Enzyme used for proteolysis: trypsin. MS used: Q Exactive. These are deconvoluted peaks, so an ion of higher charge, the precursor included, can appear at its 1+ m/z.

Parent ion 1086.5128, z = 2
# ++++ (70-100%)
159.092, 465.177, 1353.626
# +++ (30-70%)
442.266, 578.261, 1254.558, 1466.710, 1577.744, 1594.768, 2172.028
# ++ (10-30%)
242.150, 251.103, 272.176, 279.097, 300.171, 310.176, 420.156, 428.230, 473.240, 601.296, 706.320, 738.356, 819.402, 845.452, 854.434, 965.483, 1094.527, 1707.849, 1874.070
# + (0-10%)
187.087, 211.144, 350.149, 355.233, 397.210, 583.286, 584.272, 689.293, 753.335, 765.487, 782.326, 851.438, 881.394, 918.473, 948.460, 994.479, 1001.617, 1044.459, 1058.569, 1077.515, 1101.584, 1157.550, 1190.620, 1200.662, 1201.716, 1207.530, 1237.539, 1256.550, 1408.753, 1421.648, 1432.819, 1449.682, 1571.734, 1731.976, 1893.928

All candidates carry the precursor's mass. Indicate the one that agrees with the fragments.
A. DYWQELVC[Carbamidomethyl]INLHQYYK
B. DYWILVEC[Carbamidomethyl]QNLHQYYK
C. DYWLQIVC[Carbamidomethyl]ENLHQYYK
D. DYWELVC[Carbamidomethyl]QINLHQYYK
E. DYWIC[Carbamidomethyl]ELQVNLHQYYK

C
b and y ions that find a matching peak: 13 for A, 15 for B, 21 for C, 13 for D and 15 for E.

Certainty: firm, 99%
Peak annotations: {"y2": 310.176, "y3": 473.240, "y4": 601.296, "y5": 738.356, "y6": 851.438, "y7": 965.483, "y8": 1094.527, "y9": 1254.558, "y10": 1353.626, "y11": 1466.710, "y12": 1594.768, "y13": 1707.849, "y13++": 854.434, "y14": 1893.928, "b2": 279.097, "b3": 465.177, "b4": 578.261, "b5": 706.320, "b6": 819.402, "b7": 918.473, "b12": 1571.734, "y4-H2O": 583.286, "y4-NH3": 584.272, "y7-NH3": 948.460, "y9-NH3": 1237.539, "y11-NH3": 1449.682, "y12-NH3": 1577.744, "b5-NH3": 689.293, "a2": 251.103, "parent-H2O++": 1077.515, "parent": 2172.028, "int LQ": 242.150, "int WL-CO": 272.176, "int WL": 300.171, "int YW": 350.149, "int LQI": 355.233, "int WLQ": 428.230, "imm. W": 159.092}